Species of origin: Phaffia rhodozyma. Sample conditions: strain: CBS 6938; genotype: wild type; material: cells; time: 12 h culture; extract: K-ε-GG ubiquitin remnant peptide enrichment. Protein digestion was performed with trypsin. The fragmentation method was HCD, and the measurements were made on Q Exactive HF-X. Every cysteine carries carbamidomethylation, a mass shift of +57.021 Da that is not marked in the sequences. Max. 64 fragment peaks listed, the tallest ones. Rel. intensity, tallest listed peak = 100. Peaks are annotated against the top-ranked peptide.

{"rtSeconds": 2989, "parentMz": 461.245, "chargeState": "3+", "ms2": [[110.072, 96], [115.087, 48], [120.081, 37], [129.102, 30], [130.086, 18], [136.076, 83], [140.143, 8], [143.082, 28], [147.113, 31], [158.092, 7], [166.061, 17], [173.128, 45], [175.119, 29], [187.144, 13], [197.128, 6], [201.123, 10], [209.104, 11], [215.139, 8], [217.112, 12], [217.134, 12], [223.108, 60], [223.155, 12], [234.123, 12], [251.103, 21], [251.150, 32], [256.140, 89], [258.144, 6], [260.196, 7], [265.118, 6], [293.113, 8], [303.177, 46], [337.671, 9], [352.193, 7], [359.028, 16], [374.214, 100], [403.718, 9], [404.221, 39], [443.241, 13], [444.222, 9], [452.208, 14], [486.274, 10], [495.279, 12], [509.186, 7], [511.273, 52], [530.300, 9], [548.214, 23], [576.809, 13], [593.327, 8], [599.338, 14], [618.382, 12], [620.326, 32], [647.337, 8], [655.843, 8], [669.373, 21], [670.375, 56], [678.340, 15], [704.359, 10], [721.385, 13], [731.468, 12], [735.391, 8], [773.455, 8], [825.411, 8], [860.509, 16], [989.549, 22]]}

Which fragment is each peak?
  147.113 y1
  260.196 y2
  618.382 y5
  731.468 y6
  860.509 y7
  989.549 y8
  495.279 y8++
  576.809 y9++
  620.326 y10++
  655.843 y11++
  143.082 b2
  129.102 y1-H2O
  130.086 y1-NH3
  486.274 y8-H2O++
  647.337 y11-NH3++
  115.087 a2
  509.186 internal SYEE
  136.076 immonium Y

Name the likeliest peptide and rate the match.
AASYEEIKETIK
Assignment confidence: near certain
Other candidates: none

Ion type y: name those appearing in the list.
y1, y2, y5, y6, y7, y8, y9, y10 and y11.

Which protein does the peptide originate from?
Glyceraldehyde-3-phosphate dehydrogenase (A0A0F7SV27), residues 251 to 262.

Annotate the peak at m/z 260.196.
The peak at m/z 260.196 is y2: the last 2 residues (IK), charge 1+.

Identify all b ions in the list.
b2.